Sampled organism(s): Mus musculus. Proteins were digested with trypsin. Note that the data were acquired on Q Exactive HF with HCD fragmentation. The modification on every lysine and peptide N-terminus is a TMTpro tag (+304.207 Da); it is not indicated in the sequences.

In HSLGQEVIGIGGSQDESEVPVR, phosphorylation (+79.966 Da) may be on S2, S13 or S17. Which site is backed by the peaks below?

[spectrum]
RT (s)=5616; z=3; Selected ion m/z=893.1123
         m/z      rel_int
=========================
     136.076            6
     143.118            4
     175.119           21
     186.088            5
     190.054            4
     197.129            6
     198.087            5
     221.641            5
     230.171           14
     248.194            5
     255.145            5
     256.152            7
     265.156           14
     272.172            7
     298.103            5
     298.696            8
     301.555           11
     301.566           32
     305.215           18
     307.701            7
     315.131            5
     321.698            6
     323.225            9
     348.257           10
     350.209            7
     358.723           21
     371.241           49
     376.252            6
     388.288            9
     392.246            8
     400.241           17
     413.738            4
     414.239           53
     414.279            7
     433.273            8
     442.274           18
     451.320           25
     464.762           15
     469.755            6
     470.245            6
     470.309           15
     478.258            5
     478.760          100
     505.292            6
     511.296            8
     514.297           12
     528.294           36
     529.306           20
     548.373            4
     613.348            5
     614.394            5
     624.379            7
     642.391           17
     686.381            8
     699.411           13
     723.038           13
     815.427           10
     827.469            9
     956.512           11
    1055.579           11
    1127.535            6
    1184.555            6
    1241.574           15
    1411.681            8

S13 accounts for y(6) at 686.381 and y(7) at 815.427, which S17 cannot do. b(5)^2 at 414.239, b(6)^2 at 478.760 and b(7)^2 at 528.294 will fit S13 but will not fit S2. The modification sits at S13, so the peptide is HSLGQEVIGIGGS[Phospho]QDESEVPVR.

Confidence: high, 98%
Fragment assignments: y(1) 175.119 | internal-GQ 186.088 | internal-VP 197.129 | b(1)^2 221.641 | b(2)-H2O^2 256.152 | b(2)^2 265.156 | cleaved tag 305.215 | internal-GQE 315.131 | b(3)^2 321.698 | b(4)^2 350.209 | y(3) 371.241 | b(5)^2 414.239 | a(1) 414.279 | b(1) 442.274 | b(6)-H2O^2 469.755 | b(6)-NH3^2 470.245 | y(4) 470.309 | b(6)^2 478.760 | b(2)-H2O 511.296 | b(7)^2 528.294 | b(2) 529.306 | b(9)^2 613.348 | a(3) 614.394 | b(3)-H2O 624.379 | b(3) 642.391 | y(6) 686.381 | b(4) 699.411 | y(7) 815.427 | b(5) 827.469 | b(6) 956.512 | b(7) 1055.579 | y(10)-H3PO4 1127.535 | y(11)-H3PO4 1184.555 | y(12)-H3PO4 1241.574 | y(14)-H3PO4 1411.681